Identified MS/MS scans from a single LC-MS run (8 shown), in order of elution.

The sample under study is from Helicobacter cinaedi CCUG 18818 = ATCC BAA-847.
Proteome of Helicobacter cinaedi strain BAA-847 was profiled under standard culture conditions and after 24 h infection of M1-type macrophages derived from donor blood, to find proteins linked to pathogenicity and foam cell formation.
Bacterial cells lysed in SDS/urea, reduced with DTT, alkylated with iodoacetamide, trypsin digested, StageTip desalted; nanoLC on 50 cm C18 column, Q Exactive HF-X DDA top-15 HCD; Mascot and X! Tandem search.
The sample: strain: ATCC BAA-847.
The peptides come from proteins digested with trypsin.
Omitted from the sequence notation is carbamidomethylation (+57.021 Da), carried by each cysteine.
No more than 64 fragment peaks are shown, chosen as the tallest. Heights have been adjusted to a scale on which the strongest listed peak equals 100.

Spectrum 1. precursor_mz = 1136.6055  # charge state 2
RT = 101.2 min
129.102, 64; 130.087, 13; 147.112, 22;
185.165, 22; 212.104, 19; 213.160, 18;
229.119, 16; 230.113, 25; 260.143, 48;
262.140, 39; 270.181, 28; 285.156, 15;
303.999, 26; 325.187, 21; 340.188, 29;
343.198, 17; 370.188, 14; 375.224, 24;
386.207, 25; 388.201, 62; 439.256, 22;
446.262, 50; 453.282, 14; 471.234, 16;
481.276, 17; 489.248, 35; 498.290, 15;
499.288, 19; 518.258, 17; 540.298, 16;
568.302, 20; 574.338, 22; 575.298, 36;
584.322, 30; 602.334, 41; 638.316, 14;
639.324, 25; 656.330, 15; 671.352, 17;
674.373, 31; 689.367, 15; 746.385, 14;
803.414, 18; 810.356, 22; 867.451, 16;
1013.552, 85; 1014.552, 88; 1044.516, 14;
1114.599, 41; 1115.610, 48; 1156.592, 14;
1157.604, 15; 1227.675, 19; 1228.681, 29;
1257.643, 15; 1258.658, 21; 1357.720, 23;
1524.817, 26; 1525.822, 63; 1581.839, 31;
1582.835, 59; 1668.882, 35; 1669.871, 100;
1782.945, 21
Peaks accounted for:
147.112  y1 +K
262.140  y2 +D
375.224  y3 +L
446.262  y4 +A
575.298  y5 +E
674.373  y6 +V
803.414  y7 +E
1013.552  y9 +PL
1114.599  y10 +T
1227.675  y11 +I
1524.817  y14 +PAE
1581.839  y15 +G
1668.882  y16 +S
260.143  b2 +MK
388.201  b3 +Q
489.248  b4 +T
602.334  b5 +I
689.367  b6 +S
746.385  b7 +G
1156.592  b11
1257.643  b12 +T
129.102  y1-18
130.087  y1-17
370.188  b3-18
471.234  b4-18
584.322  b5-18
671.352  b6-18
574.338  a5
212.104  internal QT-18
229.119  internal EV
230.113  internal QT
325.187  internal QTI-18
340.188  internal PLE
343.198  internal QTI
439.256  internal PLEV
568.302  internal PLEVE
1014.552  y9 isotope
1115.610  y10 isotope
1157.604  b11 isotope
1228.681  y11 isotope
1525.822  y14 isotope
1582.835  y15 isotope
1669.871  y16 isotope
First choice: MKQTISGPAEITPLEVEALDK as its M+2 isotope
Chance of being right: 99%
Alternative assignments: -
Intensity explained: 78%
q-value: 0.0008

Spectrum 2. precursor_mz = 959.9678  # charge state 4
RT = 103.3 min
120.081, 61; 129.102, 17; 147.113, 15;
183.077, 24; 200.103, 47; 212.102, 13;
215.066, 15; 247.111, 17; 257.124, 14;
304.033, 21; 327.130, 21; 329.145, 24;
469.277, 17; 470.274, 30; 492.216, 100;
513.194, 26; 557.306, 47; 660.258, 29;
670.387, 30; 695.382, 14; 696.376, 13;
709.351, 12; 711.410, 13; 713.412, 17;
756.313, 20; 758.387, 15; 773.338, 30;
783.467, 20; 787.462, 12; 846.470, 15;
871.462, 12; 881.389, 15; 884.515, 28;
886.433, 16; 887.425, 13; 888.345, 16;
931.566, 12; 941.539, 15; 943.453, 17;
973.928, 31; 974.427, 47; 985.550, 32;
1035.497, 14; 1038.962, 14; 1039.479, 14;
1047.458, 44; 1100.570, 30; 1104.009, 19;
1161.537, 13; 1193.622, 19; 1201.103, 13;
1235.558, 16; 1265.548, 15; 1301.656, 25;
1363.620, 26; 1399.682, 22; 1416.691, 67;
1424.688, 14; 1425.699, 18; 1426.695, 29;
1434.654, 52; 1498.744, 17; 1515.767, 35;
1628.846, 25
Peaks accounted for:
147.113  y1 +K
470.274  y4 +HSV
557.306  y5 +S
670.387  y6 +L
783.467  y7 +L
884.515  y8 +T
985.550  y9 +T
1301.656  y12 +SND
1416.691  y13 +D
1515.767  y14 +V
758.387  y14(2+)
1628.846  y15 +I
871.462  y16(2+) +I
1201.103  y22(2+)
200.103  b2 +AQ
329.145  b3 +E
492.216  b4 +Y
888.345  b8
1363.620  b12
1434.654  b13 +A
973.928  b18(2+)
1047.458  b19(2+) +F
1104.009  b20(2+) +I
129.102  y1-18
1399.682  y13-17
1498.744  y14-17
183.077  b2-17
1038.962  b19-17(2+)
212.102  internal PN
327.130  internal PND
513.194  internal PNDGE
660.258  internal PNDGEF
120.081  imm(F)
974.427  b18(2+) isotope
First choice: AQEYGSHDKTFVAPNDGEFIIVDSNDTTLLSHSVK as its M+2 isotope
Chance of being right: 99%
Alternative assignments: -
Intensity explained: 68%
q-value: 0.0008

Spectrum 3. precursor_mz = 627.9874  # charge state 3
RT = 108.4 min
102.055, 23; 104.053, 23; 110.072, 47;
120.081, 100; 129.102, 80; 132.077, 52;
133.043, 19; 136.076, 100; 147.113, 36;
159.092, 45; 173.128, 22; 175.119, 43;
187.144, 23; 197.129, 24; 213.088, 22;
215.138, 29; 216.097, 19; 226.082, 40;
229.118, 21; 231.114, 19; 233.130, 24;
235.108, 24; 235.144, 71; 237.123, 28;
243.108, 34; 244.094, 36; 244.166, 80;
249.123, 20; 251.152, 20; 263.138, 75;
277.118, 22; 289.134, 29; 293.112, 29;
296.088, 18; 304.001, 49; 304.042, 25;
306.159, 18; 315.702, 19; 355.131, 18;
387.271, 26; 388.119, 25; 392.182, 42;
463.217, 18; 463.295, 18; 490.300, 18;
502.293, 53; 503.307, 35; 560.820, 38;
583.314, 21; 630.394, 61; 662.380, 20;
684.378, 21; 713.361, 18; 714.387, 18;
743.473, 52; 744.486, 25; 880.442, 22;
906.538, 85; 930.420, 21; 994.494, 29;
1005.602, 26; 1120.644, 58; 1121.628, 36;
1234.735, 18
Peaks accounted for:
175.119  y1 +R
387.271  y3 +IV
502.293  y4 +D
630.394  y5 +K
315.702  y5(2+)
743.473  y6 +L
906.538  y7 +Y
1005.602  y8 +V
503.307  y8(2+)
1120.644  y9 +D
560.820  y9(2+)
243.108  b2 +NQ
226.082  b2-17
355.131  b3-17
102.055  imm(E)
104.053  imm(M)
136.076  imm(Y)
First choice: NQEEM[Oxidation]IDVYLKDIVR as its M+1 isotope
Chance of being right: 99%
Alternative assignments: -
Intensity explained: 33%
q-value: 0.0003

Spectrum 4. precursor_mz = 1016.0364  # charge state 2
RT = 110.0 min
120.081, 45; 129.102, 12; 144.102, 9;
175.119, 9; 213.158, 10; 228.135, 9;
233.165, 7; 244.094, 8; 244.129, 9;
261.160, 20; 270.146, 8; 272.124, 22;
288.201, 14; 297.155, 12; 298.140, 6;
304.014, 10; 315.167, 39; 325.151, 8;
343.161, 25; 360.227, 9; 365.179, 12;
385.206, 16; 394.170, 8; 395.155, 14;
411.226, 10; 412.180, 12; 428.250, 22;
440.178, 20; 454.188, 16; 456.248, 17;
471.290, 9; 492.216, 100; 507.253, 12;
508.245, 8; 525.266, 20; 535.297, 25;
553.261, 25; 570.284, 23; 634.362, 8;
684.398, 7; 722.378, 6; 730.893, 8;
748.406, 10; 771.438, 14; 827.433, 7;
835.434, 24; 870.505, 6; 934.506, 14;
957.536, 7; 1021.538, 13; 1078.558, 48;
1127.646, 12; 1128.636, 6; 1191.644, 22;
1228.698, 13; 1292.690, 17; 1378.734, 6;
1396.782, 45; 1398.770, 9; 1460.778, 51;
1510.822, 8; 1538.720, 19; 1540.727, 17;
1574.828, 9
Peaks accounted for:
535.297  y5
634.362  y6 +V
748.406  y7 +N
835.434  y8 +S
934.506  y9 +V
1021.538  y10 +S
1078.558  y11 +G
1191.644  y12 +L
1292.690  y13 +T
1460.778  y15 +PA
730.893  y15(2+)
1574.828  y16 +N
244.094  b3 +AN[Deamidated]G
343.161  b4 +V
456.248  b5 +L
570.284  b6 +N
129.102  y1-18
771.438  y8-64
870.505  y9-64
957.536  y10-64
1127.646  y12-64
1228.698  y13-64
1396.782  y15-64
722.378  y15-17(2+)
1510.822  y16-64
325.151  b4-18
553.261  b6-17
315.167  a4
428.250  a5
244.129  internal GSV
270.146  internal PAT
272.124  internal N[Deamidated]GV
385.206  internal N[Deamidated]GVL
First choice: AN[Deamidated]GVLNPATLGSVSNVGLM[Oxidation]AK as its M+1 isotope
Chance of being right: 90%
Alternative assignments: -
Intensity explained: 56%

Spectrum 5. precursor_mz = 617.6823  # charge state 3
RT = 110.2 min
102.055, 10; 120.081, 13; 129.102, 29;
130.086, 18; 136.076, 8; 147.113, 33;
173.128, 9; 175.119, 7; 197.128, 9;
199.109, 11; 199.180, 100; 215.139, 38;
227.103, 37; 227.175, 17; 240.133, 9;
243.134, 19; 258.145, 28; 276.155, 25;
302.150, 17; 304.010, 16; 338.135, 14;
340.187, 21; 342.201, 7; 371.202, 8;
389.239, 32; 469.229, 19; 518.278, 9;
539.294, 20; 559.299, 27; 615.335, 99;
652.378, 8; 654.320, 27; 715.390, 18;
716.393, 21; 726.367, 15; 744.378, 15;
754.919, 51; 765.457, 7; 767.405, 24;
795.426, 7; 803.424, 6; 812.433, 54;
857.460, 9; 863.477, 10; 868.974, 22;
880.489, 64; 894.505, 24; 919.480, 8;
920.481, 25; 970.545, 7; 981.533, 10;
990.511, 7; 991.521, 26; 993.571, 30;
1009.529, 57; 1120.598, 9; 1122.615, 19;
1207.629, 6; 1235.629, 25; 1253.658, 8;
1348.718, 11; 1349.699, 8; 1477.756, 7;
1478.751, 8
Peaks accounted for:
147.113  y1 +K
276.155  y2 +E
389.239  y3 +L
518.278  y4 +E
615.335  y5 +P
744.378  y6 +E
857.460  y7 +L
970.545  y8 +L
1253.658  y11 +PAD
754.919  y13(2+) +VR
812.433  y14(2+) +D
868.974  y15(2+) +I
227.175  b2 +II
342.201  b3 +D
765.457  b7
880.489  b8 +D
993.571  b9 +L
129.102  y1-18
130.086  y1-17
258.145  y2-18
726.367  y6-18
803.424  y14-18(2+)
199.180  a2
199.109  internal EP-28
215.139  internal LE-28
227.103  internal EP
243.134  internal LE
340.187  internal LEP
371.202  internal DVR
469.229  internal LEPE
102.055  imm(E)
First choice: IIDVRPADLLEPELEK as its M+1 isotope
Chance of being right: 99%
Alternative assignments: -
Intensity explained: 62%
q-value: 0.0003

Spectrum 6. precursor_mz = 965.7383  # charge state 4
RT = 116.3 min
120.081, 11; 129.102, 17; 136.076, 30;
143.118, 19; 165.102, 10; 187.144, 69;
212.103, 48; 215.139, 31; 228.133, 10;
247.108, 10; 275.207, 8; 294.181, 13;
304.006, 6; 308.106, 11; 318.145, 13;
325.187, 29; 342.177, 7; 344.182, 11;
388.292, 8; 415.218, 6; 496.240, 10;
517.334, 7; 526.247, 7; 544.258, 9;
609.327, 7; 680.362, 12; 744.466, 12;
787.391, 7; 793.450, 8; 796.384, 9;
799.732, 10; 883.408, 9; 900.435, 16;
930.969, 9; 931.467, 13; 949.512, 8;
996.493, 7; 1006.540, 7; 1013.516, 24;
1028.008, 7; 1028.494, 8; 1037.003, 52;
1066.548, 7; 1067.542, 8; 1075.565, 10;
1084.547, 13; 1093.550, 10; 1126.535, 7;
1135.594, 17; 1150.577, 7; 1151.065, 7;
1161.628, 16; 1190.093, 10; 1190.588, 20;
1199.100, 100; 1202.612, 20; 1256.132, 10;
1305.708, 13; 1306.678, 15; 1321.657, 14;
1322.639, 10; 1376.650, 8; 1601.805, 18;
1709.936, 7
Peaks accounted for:
275.207  y2 +KK
388.292  y3 +L
517.334  y4 +E
744.466  y6 +NI
1075.565  y9 +ESD
1190.588  y10 +D
1376.650  y12 +GE
1601.805  y14 +PK
930.969  y17(2+) +SAT
1037.003  y19(2+) +PD
1093.550  y20(2+) +L
1150.577  y21(2+) +N
1199.100  y22(2+) +P
799.732  y22(3+)
215.139  b2 +TI
344.182  b3 +E
415.218  b4 +A
544.258  b5 +E
900.435  b8 +LEN
1013.516  b9 +L
1084.547  b10 +A
129.102  y1-18
1028.008  y19-18(2+)
1028.494  y19-17(2+)
1190.093  y22-18(2+)
526.247  b5-18
883.408  b8-17
996.493  b9-17
1066.548  b10-18
1067.542  b10-17
187.144  a2
212.103  internal PN
228.133  internal NL
325.187  internal IPN
136.076  imm(Y)
931.467  y17(2+) isotope
First choice: TIEAELENLAYTIPNLPDSATPKGEDESDNIELKK as its M+2 isotope
Chance of being right: 99%
Alternative assignments: -
Intensity explained: 69%
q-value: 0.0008

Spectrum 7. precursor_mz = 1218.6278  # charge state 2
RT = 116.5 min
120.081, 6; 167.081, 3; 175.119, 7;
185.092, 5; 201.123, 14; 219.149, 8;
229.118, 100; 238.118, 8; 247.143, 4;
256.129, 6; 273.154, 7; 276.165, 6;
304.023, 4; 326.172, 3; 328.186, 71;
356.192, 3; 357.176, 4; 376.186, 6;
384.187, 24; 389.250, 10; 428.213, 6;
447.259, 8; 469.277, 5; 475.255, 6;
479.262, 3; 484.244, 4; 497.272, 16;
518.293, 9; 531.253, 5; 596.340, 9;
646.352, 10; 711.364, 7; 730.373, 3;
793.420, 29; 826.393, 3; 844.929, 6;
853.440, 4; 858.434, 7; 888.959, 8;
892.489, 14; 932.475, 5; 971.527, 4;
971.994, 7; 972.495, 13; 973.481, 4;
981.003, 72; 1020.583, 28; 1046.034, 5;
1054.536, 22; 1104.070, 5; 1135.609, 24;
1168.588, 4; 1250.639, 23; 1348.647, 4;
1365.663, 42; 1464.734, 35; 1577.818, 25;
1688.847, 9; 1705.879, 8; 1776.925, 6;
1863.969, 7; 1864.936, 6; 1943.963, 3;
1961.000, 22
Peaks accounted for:
175.119  y1 +R
276.165  y2 +T
389.250  y3 +L
518.293  y4 +E
646.352  y5 +Q
793.420  y6 +F
892.489  y7 +V
1020.583  y8 +K
1135.609  y9 +D
1250.639  y10 +D
1365.663  y11 +D
1464.734  y12 +V
1577.818  y13 +L
1705.879  y14 +Q
853.440  y14(2+)
1776.925  y15 +A
888.959  y15(2+)
932.475  y16(2+) +S
1961.000  y17 +P
981.003  y17(2+)
1054.536  y18(2+) +F
1104.070  y19(2+) +V
1168.588  y20(2+) +E
229.118  b2 +VE
328.186  b3 +V
475.255  b4 +F
730.373  b7 +PSA
858.434  b8 +Q
971.527  b9 +L
1348.647  y11-17
1688.847  y14-17
844.929  y14-17(2+)
1943.963  y17-17
971.994  y17-18(2+)
972.495  y17-17(2+)
201.123  a2
447.259  a4
167.081  internal PS-18
185.092  internal PS
219.149  internal VF-28
238.118  internal PSA-18
247.143  internal VF
256.129  internal PSA
376.186  internal EVF
384.187  internal PSAQ
497.272  internal PSAQL
596.340  internal PSAQLV
120.081  imm(F)
First choice: VEVFPSAQLVDDDKVFQELTR as its M+1 isotope
Chance of being right: 99%
Alternative assignments: -
Intensity explained: 91%
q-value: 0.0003

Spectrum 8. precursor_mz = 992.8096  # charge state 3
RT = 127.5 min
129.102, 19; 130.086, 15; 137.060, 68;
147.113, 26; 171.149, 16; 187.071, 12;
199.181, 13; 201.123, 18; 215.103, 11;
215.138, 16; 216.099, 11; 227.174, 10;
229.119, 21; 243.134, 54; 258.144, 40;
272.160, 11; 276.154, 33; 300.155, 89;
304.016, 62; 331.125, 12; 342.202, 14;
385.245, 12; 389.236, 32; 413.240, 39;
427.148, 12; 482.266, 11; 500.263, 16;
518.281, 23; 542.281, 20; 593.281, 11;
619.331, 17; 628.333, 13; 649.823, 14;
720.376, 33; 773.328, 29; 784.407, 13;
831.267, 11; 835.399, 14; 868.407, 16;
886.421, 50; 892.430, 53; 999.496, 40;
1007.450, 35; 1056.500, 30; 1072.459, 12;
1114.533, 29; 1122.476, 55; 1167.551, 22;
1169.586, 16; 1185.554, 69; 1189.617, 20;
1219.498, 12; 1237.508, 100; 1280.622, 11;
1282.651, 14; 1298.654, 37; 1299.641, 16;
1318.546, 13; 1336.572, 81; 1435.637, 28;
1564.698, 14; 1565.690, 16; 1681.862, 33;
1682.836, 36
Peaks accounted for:
147.113  y1 +K
276.154  y2 +E
389.236  y3 +I
518.281  y4 +E
619.331  y5 +T
720.376  y6 +T
835.399  y7 +D
892.430  y8 +G
1007.450  y9 +D
1122.476  y10 +D
1237.508  y11 +D
1336.572  y12 +V
1435.637  y13 +V
1564.698  y14 +E
187.071  b2 +AD
300.155  b3 +I
413.240  b4 +L
500.263  b5 +S
628.333  b6 +Q
886.421  b8 +EE
999.496  b9 +I
1114.533  b10 +D
1185.554  b11 +A
1298.654  b12 +L
129.102  y1-18
130.086  y1-17
258.144  y2-18
1219.498  y11-18
1318.546  y12-18
482.266  b5-18
868.407  b8-18
1167.551  b11-18
1280.622  b12-18
272.160  a3
385.245  a4
199.181  internal IL-28
201.123  internal LS
215.103  internal VD
215.138  internal EI-28
216.099  internal SQ
227.174  internal IL
229.119  internal DI
243.134  internal EI
342.202  internal DIL
1565.690  y14 isotope
First choice: ADILSQEEIDALLEVVDDDGDTTEIEK as its M+1 isotope
Chance of being right: 99%
Alternative assignments: -
Intensity explained: 74%
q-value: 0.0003